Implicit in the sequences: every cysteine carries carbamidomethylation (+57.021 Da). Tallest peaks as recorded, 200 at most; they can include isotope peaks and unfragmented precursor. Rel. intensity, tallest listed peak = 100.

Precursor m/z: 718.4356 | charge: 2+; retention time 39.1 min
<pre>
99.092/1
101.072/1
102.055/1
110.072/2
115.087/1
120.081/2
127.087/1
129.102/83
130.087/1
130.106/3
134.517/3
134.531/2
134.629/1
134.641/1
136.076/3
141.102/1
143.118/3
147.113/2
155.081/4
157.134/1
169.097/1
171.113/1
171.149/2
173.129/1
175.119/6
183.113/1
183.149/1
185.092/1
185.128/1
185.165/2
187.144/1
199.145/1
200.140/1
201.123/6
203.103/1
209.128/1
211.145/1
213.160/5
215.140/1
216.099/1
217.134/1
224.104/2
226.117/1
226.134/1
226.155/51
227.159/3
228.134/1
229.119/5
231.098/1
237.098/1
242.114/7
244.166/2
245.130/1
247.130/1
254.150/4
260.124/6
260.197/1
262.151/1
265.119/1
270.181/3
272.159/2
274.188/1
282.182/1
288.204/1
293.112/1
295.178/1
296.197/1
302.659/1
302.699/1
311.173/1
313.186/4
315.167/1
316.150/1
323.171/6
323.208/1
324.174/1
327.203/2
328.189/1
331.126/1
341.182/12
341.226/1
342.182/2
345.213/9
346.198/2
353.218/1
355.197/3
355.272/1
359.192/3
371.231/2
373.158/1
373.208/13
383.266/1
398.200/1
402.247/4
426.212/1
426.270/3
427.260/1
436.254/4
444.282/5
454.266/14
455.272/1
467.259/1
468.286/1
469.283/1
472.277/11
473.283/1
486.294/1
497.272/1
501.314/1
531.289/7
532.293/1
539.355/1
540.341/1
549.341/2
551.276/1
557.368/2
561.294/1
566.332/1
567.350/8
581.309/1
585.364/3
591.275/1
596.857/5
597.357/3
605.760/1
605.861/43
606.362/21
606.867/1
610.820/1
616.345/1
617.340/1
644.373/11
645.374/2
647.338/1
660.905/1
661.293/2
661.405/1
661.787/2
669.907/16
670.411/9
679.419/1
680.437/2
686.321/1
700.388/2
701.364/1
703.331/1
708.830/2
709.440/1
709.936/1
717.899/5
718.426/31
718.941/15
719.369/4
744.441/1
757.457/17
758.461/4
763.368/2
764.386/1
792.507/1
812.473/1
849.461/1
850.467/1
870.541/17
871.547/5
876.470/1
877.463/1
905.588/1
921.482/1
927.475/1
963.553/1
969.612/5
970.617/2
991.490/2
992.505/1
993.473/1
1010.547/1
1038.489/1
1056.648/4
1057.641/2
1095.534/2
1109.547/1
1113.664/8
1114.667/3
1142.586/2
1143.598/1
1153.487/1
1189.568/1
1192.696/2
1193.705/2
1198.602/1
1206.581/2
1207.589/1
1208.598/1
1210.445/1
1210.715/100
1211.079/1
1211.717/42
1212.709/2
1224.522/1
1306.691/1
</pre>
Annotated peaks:
102.055 imm(E)
127.087 int. PG-CO
155.081 int. PG
175.119 y1
185.165 int. VI-CO
200.140 int. NL-CO
209.128 b2-NH3
213.160 int. VI
224.104 int. PGS-H2O
226.155 b2
227.159 b2 iso1
228.134 int. NL
242.114 int. PGS
288.204 y2
323.208 b3
341.182 int. PGSV
342.182 int. PGSV iso1
402.247 y3
427.260 y7-NH3^2
454.266 int. PGSVI
455.272 int. PGSVI iso1
467.259 b5
531.289 y4
532.293 y4 iso1
566.332 b6
567.350 int. PGSVIL
596.857 y11-H2O^2
597.357 y11-H2O^2 iso1
605.861 y11^2
606.362 y11^2 iso1
606.867 y11^2 iso2
644.373 y5
645.374 y5 iso1
660.905 y12-H2O^2
661.405 y12-H2O^2 iso1
669.907 y12^2
670.411 y12^2 iso1
679.419 b7
757.457 y6
758.461 y6 iso1
870.541 y7
871.547 y7 iso1
905.588 b9
969.612 y8
970.617 y8 iso1
1056.648 y9
1113.664 y10
1114.667 y10 iso1
1192.696 y11-H2O
1193.705 y11-H2O iso1
1210.715 y11
1211.717 y11 iso1
Possible identities:
1) PKPGSVILLENLR (prob. 99%)
Modifications: none | Elemental formula: C65H114N18O18 | Precursor error: +0.6 ppm | Matched intensity: 56% | Bonds covered: 12 of 12 | Protein match: Phosphoglycerate kinase (PSYICH_LOCUS11783, A0A9P0D9P9) | Protein positions: 138-150 | Observed mass: 1434.857 Da | Order not fixed by the main ion series: none

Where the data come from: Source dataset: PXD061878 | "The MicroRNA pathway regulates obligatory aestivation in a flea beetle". Biological source: Psylliodes chrysocephalus. Experimental condition: material: whole body, adult females (pool of 4). Digestion: trypsin. Instrument: Q Exactive, HCD.